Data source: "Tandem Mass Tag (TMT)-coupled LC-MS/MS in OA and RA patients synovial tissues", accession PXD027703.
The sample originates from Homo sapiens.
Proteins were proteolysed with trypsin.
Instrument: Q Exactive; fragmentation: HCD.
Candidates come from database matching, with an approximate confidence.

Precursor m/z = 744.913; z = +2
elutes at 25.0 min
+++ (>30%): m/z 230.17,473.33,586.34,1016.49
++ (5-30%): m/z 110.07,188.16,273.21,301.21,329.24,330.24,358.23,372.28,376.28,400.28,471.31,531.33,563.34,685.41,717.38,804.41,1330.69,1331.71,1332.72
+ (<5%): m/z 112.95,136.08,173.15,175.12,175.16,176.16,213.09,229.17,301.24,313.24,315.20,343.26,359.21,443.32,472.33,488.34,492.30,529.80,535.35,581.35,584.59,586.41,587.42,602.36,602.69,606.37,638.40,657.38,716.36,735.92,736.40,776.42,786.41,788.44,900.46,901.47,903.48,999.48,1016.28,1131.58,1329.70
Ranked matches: {"[TMT6plex]-QLDMSPDPK[TMT6plex]": 0.99}
Chemical formula: C59[13C]8H111N13[15N]2O20S
Intensity explained: 64%
Bonds covered: 8 of 8
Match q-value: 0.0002
Organism: Homo sapiens
Order not shown by the fragments: none
Fragment annotation: int(PD) = 213.09, cleaved tag = 230.17, a1 = 330.24, b1 = 358.23, y1 = 376.28, a2 = 443.32, b2 = 471.31, y2 = 473.33, b3 = 586.34, y4 = 685.41, b4 = 717.38, precursor-NH3++ = 736.40, a5 = 776.42, b5 = 804.41, b6 = 901.47, y6 = 903.48, b7 = 1016.49, y8 = 1131.58